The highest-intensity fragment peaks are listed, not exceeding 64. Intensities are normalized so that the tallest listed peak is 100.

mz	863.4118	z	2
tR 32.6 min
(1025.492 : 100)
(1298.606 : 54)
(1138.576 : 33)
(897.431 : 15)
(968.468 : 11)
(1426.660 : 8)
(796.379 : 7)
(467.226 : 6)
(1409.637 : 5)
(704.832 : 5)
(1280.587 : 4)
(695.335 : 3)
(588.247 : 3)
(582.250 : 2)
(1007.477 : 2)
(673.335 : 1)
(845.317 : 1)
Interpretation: GELQC[Carbamidomethyl]IGATTLDEYR - 50%; else GELQC[Carbamidomethyl]IGATTIDEYR - 50%
These differ only by I and L, which have the same mass.
Peak identities, taking the likeliest candidate:
ion	m/z
y(3)+	467.226
y(4)+	582.250
y(5)+	695.335
y(6)+	796.379
y(7)+	897.431
y(8)+	968.468
y(9)+	1025.492
y(10)+	1138.576
y(11)+	1298.606
y(12)+	1426.660
b(5)+	588.247
y(9)-H2O+	1007.477
y(11)-H2O+	1280.587
y(12)-NH3+	1409.637
y(12)-H2O++	704.832

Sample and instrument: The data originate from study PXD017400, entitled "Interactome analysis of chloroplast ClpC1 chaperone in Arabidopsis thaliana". Sample: Arabidopsis thaliana. Conditions of this sample: material: rosette leaf, StrepTactin affinity eluate. Digestion protease: trypsin. The instrument was Q Exactive.